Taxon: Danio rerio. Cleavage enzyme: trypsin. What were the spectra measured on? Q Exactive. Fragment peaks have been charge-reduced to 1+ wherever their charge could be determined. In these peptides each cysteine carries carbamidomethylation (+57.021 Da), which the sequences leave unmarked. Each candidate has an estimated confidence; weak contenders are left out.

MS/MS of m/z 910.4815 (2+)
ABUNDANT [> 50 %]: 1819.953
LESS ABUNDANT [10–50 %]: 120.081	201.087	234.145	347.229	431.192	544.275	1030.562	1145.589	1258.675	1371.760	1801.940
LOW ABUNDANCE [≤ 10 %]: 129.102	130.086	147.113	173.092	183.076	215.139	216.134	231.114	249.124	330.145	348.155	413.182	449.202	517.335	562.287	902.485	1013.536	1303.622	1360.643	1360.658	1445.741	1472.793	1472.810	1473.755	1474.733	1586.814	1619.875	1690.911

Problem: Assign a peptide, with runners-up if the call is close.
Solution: EAFTIIDQNRDGIISK
Confidence in the match: almost certain

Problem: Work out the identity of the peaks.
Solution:
120.08	imm F
129.10	y1-H2O+
130.09	y1-NH3+
147.11	y1+
173.09	a2+
183.08	b2-H2O+
201.09	b2+
215.14	TI internal
216.13	y2-H2O+
231.11	FT-H2O internal
234.15	y2+
249.12	FT internal
330.15	b3-H2O+
347.23	y3+
348.16	b3+
431.19	b4-H2O+
449.20	b4+
517.34	y5+
544.28	b5-H2O+
562.29	b5+
1013.54	y9-NH3+
1030.56	y9+
1145.59	y10+
1258.68	y11+
1303.62	b11+
1360.64	b12+
1371.76	y12+
1472.81	y13+
1586.81	b14+
1619.88	y14+
1690.91	y15+
1819.95	precursor+

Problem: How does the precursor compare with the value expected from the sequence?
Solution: Theory gives m/z 910.4811; the error is then +0.5 ppm.